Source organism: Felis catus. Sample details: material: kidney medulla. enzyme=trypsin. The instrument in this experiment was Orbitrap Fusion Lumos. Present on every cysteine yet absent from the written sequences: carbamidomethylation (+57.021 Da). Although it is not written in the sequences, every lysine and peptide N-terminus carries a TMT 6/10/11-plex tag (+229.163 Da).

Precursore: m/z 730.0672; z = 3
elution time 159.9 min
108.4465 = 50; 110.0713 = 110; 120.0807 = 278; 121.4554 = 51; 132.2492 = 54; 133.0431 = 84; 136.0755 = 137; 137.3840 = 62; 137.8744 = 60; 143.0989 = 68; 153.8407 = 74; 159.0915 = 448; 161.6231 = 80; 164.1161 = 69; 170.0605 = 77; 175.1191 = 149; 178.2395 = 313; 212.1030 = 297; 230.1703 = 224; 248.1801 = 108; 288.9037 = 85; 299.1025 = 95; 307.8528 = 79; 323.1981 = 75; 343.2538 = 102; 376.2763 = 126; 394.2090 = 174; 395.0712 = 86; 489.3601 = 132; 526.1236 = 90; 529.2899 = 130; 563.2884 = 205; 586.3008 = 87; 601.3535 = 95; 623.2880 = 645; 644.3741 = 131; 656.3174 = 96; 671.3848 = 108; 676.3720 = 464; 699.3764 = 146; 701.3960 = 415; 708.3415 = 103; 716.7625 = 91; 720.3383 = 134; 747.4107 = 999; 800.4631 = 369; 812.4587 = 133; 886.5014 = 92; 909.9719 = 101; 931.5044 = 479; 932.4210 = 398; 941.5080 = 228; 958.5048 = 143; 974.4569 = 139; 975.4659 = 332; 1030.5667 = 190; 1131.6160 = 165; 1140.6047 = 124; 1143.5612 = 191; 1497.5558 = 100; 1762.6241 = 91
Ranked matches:
1) MMAIAPNVTVMVGELVGAR 99%
Calculated monoisotopic mass: 2187.1781 Da
Precursor error: +0.8 ppm
Intensity explained: 37%
From protein: Nop domain-containing protein (NOP58, A0ABI7ZJD9)
Location: 286-304
Species: Felis catus
Residues whose order the peaks leave open: M1-A3, P6-N7, E14-A18
Fragment annotation:
  175.1191 y1
  644.3741 y6
  701.3960 y7
  800.4631 y8
  931.5044 y9
  1030.5667 y10
  1131.6160 y11
  563.2884 b3
  676.3720 b4
  747.4107 b5
  958.5048 b7
  1140.6047 b9-H2O
  230.1703 cleaved tag